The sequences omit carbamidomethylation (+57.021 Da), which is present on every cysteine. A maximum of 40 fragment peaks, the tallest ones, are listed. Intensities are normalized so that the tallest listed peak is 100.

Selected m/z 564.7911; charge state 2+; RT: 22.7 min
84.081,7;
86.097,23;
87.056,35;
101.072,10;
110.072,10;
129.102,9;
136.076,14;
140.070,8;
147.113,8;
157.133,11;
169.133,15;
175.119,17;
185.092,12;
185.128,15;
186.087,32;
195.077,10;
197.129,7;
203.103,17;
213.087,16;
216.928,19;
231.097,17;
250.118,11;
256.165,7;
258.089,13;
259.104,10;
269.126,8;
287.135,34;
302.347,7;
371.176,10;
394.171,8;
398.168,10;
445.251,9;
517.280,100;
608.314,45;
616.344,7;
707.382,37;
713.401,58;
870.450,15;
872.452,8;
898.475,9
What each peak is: [(147.11, "y1 +K"), (517.28, "y4 +PCL"), (616.34, "y5 +V"), (713.40, "y6 +P"), (898.48, "y8 +GQ"), (231.10, "b2 +ET"), (129.10, "y1-H2O"), (213.09, "b2-H2O"), (398.17, "b4-H2O"), (203.10, "a2"), (269.13, "TGQ-H2O internal"), (287.14, "TGQ internal"), (371.18, "PCL internal"), (84.08, "immonium K-NH3"), (86.10, "immonium L/I"), (101.07, "immonium Q")]
Peptide matches: {"ETGQPVPCLK": "high, 99%"}
Chemical formula: C48H81N13O16S
Monoisotopic mass: 1127.5645 Da
Mass error: +2.8 ppm
Matched intensity: 48%
Cleavages seen: 5 of 9
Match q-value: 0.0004
Protein's organism: Giardia duodenalis
Precursor neutral mass: 1127.568 Da
Order taken from the database: E1-T2, G3-Q4, P7-L9
Probable co-eluting peptide: GSNYVNYGVR [z=2] - y1 175.12, b3 259.10, y5 608.31, y6 707.38, y7 870.45

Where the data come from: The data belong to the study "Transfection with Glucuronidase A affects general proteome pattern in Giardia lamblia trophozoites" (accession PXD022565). The sample was obtained from Giardia duodenalis assemblage B. Experimental condition: strain: WBC6; material: trophozoites; genotype: wild type (untransfected); medium: modified TYI-S-33. Enzymatic digestion was performed using trypsin. The fragmentation method was HCD, and the measurements were made on Q Exactive HF.